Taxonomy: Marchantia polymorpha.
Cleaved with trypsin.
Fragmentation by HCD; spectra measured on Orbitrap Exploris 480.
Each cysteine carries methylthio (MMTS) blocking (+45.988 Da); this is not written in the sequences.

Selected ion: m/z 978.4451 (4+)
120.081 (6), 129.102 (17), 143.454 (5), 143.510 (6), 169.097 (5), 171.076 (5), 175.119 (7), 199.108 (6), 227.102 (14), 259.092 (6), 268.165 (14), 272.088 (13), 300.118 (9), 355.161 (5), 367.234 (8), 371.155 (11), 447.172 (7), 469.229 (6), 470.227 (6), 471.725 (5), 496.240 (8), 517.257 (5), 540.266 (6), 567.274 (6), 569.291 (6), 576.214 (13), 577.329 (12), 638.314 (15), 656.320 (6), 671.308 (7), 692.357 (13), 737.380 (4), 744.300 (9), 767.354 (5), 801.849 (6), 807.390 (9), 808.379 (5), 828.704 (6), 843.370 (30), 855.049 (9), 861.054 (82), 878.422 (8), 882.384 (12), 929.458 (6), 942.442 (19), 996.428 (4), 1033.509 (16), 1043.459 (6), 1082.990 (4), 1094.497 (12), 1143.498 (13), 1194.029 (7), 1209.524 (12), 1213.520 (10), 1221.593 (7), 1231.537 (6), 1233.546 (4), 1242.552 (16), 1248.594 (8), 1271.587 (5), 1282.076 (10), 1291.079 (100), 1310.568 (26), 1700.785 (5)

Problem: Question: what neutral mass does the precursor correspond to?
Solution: 3909.751 Da. Working: subtract the proton mass 1.00728 from the m/z, then multiply by 4.

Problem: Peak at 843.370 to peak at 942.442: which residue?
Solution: The separation is 99.072, consistent with valine (V) at residue mass 99.068.

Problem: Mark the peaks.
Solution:
120.081 F immonium
169.097 int. PA
171.076 b2-18
175.119 y1
199.108 int. PT
227.102 int. EP
259.092 int. EE
268.165 int. PAV
300.118 b3-18
367.234 int. PAVV
447.172 b4
470.227 int. PTAEA
496.240 int. PPTAE
567.274 int. PPTAEA
569.291 int. PAVVSD
576.214 b5
577.329 y5
692.357 y6
744.300 b7
807.390 y7
828.704 y23^3
843.370 b8
861.054 y24^3
878.422 y8
942.442 b9
1043.459 y19^2
1094.497 y10
1143.498 y21^2
1194.029 y22^2
1209.524 y11
1213.520 b12-18
1231.537 b12
1233.546 y23-18^2
1242.552 y23^2
1282.076 y24-18^2
1291.079 y24^2
1310.568 y12

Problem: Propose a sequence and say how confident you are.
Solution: STEEEPAVVSDSVPPTAEAAEDNFKTDDTADDTTLSR [99%]